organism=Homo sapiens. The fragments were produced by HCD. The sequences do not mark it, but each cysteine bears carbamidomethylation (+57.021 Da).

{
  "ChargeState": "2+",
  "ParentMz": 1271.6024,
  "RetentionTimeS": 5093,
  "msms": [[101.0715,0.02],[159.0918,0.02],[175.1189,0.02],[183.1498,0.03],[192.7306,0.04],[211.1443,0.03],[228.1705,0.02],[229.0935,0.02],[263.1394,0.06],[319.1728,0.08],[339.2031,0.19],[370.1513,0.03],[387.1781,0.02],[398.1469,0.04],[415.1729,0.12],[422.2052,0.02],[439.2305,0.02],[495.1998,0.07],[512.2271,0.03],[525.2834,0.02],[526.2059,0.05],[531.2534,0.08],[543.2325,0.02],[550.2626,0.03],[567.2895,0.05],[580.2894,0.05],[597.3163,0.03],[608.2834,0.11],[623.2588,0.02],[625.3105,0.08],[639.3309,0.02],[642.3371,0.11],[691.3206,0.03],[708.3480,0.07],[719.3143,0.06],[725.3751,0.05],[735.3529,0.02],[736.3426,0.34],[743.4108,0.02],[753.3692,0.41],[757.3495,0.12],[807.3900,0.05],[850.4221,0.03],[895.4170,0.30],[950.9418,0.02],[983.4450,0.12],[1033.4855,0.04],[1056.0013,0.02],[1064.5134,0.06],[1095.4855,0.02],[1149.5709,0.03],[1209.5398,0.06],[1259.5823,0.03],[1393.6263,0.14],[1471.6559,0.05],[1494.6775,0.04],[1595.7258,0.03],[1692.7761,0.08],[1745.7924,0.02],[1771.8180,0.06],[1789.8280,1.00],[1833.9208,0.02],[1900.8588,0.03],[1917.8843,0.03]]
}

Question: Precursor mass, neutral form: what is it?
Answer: Take the m/z, subtract 1.00728, multiply what remains by 2, and you get 2541.190 Da.

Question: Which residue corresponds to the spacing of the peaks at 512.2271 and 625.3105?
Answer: The gap is 113.0834, which matches leucine or isoleucine (L/I), residue mass 113.0841.

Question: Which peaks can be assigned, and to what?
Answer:
mz,ion
1789.8280,y17
753.3692,b7
736.3426,b7-17
895.4170,y17^2
339.2031,int. PLQ
1393.6263,y13
983.4450,y9
415.1729,b4
757.3495,y7
608.2834,b6-17
1692.7761,y16
531.2534,y5
625.3105,b6
319.1728,y3
495.1998,b5-17
1771.8180,y17-18
1209.5398,y11
1064.5134,y20^2
725.3751,a7
398.1469,b4-17
1494.6775,y14
183.1498,int. PL-28
1149.5709,b11
1595.7258,y15
211.1443,int. PL
597.3163,a6
1900.8588,y18-17
850.4221,b8
512.2271,b5
1917.8843,y18
159.0918,imm W
101.0715,imm Q
735.3529,b7-18
950.9418,y18-17^2
387.1781,a4
229.0935,int. GGN
1056.0013,y20-17^2

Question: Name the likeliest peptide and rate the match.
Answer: WGGNPLQPPTTPSPEPEPEPDGRS (firm, 99%)